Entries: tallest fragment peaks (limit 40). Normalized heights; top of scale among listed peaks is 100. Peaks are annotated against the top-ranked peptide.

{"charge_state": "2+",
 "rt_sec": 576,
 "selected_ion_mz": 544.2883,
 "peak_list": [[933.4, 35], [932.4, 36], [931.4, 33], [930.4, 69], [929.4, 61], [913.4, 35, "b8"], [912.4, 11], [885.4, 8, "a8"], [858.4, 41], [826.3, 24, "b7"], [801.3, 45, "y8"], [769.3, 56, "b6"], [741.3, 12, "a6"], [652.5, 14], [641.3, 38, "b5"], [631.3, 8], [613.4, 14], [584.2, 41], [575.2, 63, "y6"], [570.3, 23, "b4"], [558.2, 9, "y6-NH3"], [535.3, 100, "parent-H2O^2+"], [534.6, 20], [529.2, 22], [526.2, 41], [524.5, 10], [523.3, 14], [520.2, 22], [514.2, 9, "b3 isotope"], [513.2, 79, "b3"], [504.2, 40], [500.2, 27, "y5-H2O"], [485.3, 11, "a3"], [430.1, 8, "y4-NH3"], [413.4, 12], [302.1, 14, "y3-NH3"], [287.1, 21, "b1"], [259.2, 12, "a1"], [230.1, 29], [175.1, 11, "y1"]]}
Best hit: (+229.16)-GPEGAQGSR
Certainty: 99%
Modified residues: a TMT 6/10/11-plex tag on the N-terminus; Elemental formula: C41[13C]4H75N14[15N]O16; Precursor error: -0.0 ppm; Matched intensity: 51%; Backbone bonds with an ion: 7 of 8; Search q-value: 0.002; Protein: Collagen alpha-1(II) chain (Col2a1, P28481); Protein positions: 384-392; Protein's organism: Mus musculus; Measured neutral mass: 1086.562 Da

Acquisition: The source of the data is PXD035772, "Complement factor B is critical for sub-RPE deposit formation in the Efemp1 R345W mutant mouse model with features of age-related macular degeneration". The specimen is from Mus musculus. The digest was prepared with trypsin. Setup: Orbitrap Fusion Lumos, CID. Fragment m/z values are accurate only to about 0.5.